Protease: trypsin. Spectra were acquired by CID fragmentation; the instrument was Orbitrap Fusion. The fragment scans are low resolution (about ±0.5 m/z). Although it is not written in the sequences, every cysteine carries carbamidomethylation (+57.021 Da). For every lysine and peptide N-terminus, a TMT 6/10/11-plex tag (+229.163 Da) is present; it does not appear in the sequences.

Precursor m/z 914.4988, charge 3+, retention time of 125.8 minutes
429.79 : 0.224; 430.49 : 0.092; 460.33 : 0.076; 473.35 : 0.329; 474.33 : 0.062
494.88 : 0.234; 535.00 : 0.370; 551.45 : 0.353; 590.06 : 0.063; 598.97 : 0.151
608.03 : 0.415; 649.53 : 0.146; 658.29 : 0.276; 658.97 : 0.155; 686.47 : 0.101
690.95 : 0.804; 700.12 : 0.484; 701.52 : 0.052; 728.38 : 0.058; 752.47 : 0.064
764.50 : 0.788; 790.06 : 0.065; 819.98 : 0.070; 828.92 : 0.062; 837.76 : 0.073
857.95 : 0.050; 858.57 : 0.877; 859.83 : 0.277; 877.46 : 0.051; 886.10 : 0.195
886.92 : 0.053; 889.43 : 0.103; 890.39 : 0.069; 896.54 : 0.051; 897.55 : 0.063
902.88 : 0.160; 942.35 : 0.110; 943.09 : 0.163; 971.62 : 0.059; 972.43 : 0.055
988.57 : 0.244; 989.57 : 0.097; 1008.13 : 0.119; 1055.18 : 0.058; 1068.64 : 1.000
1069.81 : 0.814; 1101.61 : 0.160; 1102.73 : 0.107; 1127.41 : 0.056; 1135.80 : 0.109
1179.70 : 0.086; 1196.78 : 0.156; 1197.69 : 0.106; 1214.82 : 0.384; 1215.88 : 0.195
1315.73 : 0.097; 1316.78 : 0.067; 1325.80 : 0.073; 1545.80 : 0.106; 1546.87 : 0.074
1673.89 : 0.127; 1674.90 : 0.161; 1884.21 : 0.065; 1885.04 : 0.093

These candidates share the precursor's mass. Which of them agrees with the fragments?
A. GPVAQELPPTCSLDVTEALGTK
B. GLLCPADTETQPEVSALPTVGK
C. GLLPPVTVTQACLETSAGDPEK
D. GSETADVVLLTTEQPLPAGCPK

D

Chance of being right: 99%
Ion assignments: y6²⁺ at 429.79; y2 at 473.35; y2 isotope at 474.33; b8²⁺ at 494.88; y8²⁺ at 535.00; b9²⁺ at 551.45; y9²⁺ at 598.97; b10²⁺ at 608.03; b11-H2O²⁺ at 649.53; b12-H2O²⁺ at 700.12; y12²⁺ at 764.50; b14²⁺ at 837.76; y6 at 858.57; b15²⁺ at 886.10; b7 at 889.43; b7 isotope at 890.39; b16²⁺ at 942.35; y7 at 971.62; b8 at 988.57; b8 isotope at 989.57; b19²⁺ at 1055.18; y8 at 1068.64; b9 at 1101.61; b9 isotope at 1102.73; y9-NH3 at 1179.70; y9 at 1196.78; y9 isotope at 1197.69; b10 at 1214.82; b10 isotope at 1215.88; b11 at 1315.73; b11 isotope at 1316.78; y10 at 1325.80; b13 at 1545.80; b13 isotope at 1546.87; b14 at 1673.89; b14 isotope at 1674.90; b16 at 1884.21; b16 isotope at 1885.04